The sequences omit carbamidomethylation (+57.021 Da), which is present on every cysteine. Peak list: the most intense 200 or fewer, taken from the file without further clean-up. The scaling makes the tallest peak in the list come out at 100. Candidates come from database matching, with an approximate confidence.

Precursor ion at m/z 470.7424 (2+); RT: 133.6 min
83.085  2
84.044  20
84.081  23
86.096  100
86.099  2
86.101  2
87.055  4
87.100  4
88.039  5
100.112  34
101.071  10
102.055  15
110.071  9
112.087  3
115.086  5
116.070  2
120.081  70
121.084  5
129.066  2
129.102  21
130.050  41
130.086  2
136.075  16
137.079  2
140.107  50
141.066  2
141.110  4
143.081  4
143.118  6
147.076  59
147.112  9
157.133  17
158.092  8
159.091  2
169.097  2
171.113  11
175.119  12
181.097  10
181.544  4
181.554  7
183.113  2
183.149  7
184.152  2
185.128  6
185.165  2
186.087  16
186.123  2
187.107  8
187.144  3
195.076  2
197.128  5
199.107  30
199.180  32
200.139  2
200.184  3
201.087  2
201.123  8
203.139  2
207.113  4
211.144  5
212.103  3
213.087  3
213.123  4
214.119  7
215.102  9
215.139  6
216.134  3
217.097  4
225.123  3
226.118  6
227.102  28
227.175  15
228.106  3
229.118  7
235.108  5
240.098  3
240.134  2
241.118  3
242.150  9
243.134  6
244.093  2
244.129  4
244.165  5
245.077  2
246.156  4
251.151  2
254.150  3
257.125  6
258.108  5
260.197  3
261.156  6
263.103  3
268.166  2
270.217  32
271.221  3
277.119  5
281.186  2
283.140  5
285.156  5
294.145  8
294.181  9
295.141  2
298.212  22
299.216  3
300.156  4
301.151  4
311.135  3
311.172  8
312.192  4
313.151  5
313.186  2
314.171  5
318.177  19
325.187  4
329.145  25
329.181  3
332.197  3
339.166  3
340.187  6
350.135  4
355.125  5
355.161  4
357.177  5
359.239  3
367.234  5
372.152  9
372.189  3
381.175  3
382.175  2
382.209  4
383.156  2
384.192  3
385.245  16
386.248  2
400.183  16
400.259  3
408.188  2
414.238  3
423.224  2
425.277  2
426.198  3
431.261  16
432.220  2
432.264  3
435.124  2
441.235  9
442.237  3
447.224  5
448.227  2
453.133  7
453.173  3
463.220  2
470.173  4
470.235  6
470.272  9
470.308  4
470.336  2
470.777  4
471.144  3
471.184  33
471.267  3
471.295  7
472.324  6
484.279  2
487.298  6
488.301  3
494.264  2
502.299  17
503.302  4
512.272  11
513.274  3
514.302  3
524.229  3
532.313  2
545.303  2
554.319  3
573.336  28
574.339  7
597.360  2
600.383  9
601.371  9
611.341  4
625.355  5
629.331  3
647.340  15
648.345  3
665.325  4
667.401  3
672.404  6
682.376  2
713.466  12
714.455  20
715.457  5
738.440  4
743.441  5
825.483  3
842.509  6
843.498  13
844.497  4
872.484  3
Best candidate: K[+56.0262]LSFDFQ
Certainty: very likely, 85%
Alternative assignments: anything else - long shot, 15%
Mods: propionylation on K1
Formula: C45H65N9O13
Monoisotopic mass: 939.4702 Da
Precursor error: +0.1 ppm
Matched intensity: 29%
Bonds covered: 5 of 6
Source protein: Tryptophan--tRNA ligase, cytoplasmic (WARS1, P23381)
Location: 465-471
Organism: Homo sapiens
Fragment matches:
84.044,Q-NH3 immonium
86.096,L/I immonium
88.039,D immonium
101.071,Q immonium
120.081,F immonium
121.084,F immonium isotope
129.066,y1-H2O
130.050,y1-NH3
147.076,y1
157.133,a1
270.217,a2
271.221,a2 isotope
277.119,y2-NH3
281.186,b2-NH3
294.145,y2
298.212,b2
299.216,b2 isotope
350.135,internal SFD
367.234,b3-H2O
385.245,b3
386.248,b3 isotope
463.220,internal LSFD
514.302,b4-H2O
532.313,b4
629.331,b5-H2O
647.340,b5
648.345,b5 isotope

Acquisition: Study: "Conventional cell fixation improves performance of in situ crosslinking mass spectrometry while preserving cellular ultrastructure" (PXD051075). The study covers Escherichia coli and Homo sapiens. The study tests whether pre-fixing cells with 4% formaldehyde, optionally followed by Triton X-100 permeabilization, preserves cell structure and improves in situ protein labeling and crosslinking for crosslinking mass spectrometry. These runs are monovalent NHS-ester labeling experiments in A549 lung carcinoma cells, comparing live cells with formaldehyde-fixed and fixed plus permeabilized cells, to measure the percent of the proteome labeled. Conditions of this sample: strain: A549; material: cells; treatment: no fixation; dose: 1 mM labeling reagent; time: 30 min labeling; medium: Ham's F-12K with 10% FBS. Proteolysis: trypsin. Run on Orbitrap Eclipse, fragmented with HCD.